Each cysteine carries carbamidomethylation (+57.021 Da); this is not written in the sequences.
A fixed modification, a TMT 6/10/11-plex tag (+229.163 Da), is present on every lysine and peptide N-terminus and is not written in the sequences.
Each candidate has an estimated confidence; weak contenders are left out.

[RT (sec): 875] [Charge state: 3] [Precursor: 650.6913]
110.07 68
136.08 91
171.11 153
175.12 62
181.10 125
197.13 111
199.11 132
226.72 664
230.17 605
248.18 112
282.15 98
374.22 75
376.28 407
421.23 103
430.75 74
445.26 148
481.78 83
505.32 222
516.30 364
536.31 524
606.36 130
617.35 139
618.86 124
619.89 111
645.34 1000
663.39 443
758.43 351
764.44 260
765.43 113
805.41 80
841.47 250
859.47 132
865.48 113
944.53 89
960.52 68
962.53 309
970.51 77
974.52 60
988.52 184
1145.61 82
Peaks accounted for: [(376.28, "y1"), (505.32, "y2"), (606.36, "y3"), (663.39, "y4"), (764.44, "y5"), (865.48, "y6"), (962.53, "y7"), (481.78, "y7 2+"), (374.22, "b2"), (445.26, "b3"), (516.30, "b4"), (645.34, "b5"), (758.43, "b6"), (859.47, "b7"), (988.52, "b8"), (944.53, "y7-H2O"), (841.47, "b7-H2O"), (970.51, "b8-H2O"), (617.35, "a5"), (960.52, "a8"), (171.11, "int PT-CO"), (181.10, "int PT-H2O"), (199.11, "int PT"), (230.17, "intact tag")]
What it could be:
  GSAAELTEPTTGTEK, probability 99%
PTMs: only the fixed ones
Elemental formula: C77[13C]8H142N18[15N]2O31
Monoisotopic mass: 1949.0359 Da
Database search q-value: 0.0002

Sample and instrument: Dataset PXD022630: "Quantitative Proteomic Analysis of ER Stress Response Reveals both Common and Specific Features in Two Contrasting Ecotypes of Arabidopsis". The analysed material came from Arabidopsis thaliana. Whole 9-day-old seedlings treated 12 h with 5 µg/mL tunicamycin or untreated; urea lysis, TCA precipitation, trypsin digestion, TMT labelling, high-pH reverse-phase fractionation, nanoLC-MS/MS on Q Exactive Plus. Sample details: material: whole seedlings. Enzyme used for proteolysis: trypsin. Fragmentation = HCD.